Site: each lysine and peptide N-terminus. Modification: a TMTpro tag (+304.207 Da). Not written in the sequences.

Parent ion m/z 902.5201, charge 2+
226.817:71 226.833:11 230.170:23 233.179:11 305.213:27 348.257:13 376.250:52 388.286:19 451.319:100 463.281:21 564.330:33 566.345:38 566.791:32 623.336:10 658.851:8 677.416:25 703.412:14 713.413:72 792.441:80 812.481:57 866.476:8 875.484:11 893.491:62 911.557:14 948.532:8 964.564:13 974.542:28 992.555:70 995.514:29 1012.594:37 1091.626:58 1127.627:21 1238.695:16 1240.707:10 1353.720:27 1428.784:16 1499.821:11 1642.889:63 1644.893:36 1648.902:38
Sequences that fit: {"ASTLDTVVFDK": "99%"}
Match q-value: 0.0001
Peaks accounted for: y1 = 451.32, y2 = 566.35, y3 = 713.41, y4 = 812.48, y5 = 911.56, y6 = 1012.59, y7 = 1127.63, y8 = 1240.71, y10 = 1428.78, b1 = 376.25, b2 = 463.28, b3 = 564.33, b4 = 677.42, b5 = 792.44, b6 = 893.49, b7 = 992.56, b8 = 1091.63, b9 = 1238.70, b10 = 1353.72, b6-H2O = 875.48, b7-H2O = 974.54, a1 = 348.26, a7 = 964.56, cleaved tag = 305.21

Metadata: Digestion: trypsin. Data were collected on Orbitrap Fusion Lumos.